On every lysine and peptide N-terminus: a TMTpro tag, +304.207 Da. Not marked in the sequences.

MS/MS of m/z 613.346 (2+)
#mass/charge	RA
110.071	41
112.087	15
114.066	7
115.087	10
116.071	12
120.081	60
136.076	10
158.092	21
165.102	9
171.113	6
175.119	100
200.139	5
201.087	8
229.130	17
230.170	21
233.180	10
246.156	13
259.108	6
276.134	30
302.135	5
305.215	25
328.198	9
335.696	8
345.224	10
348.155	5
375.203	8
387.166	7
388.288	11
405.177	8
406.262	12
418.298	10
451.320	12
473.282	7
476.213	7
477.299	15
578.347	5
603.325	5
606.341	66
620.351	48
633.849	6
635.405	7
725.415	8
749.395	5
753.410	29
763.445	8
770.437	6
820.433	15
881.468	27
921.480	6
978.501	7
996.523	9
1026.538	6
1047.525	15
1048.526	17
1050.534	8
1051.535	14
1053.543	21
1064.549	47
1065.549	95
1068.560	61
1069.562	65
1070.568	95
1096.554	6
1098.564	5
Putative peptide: TAEFQVAR
Match confidence: confident
PTMs: only the fixed ones | Elemental formula: C48[13C]7H89N13[15N]2O16 | Calculated monoisotopic mass: 1224.6787 Da | Matched intensity: 43% | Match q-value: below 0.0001 | Observed mass: 1224.677 Da | Stretches of unproven order: none
Ion assignments: y1 = 175.119 | y2 = 246.156 | y3 = 345.224 | y4 = 473.282 | y5 = 620.351 | y6 = 749.395 | y6++ = 375.203 | y7 = 820.433 | b1 = 406.262 | b2 = 477.299 | b3 = 606.341 | b4 = 753.410 | b5 = 881.468 | y1-NH3 = 158.092 | y2-NH3 = 229.130 | y3-NH3 = 328.198 | y5-NH3 = 603.325 | a3 = 578.347 | a4 = 725.415 | internal AEF = 348.155 | internal EFQ-H2O = 387.166 | internal EFQ = 405.177 | internal AEFQ = 476.213 | immonium R-NH3 = 112.087 | immonium F = 120.081 | tag ion = 305.215

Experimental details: Source organism: Homo sapiens. The sample: strain: LNCaP; material: nuclear lysate. Digestion enzyme: trypsin. Peptides were fragmented with HCD and the spectra were recorded on Orbitrap Exploris 480.